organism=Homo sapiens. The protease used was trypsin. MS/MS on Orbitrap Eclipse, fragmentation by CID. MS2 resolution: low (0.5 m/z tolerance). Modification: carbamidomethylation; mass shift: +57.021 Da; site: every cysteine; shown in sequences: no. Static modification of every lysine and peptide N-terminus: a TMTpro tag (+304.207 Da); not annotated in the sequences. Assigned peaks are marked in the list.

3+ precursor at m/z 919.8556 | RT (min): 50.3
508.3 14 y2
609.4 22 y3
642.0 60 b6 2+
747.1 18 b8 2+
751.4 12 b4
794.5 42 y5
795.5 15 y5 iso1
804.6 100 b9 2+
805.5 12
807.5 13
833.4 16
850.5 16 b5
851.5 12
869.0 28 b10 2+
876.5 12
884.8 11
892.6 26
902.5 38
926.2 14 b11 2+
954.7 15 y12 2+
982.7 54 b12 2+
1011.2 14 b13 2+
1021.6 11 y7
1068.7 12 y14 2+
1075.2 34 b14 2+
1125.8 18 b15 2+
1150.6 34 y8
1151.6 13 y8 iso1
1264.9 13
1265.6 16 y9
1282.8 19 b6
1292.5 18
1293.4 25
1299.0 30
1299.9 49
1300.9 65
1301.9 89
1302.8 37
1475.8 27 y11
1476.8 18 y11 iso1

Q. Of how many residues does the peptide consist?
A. It contains 17 residues.

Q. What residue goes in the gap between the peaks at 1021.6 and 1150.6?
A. Measured gap 129.0 versus residue mass 129.0: a match to glutamate (E).

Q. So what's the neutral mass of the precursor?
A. That works out to 2756.545 Da: (m/z − 1.00728) × 3.

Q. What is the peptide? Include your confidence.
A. {"STEEVKPIDENLGQTGK": 0.99}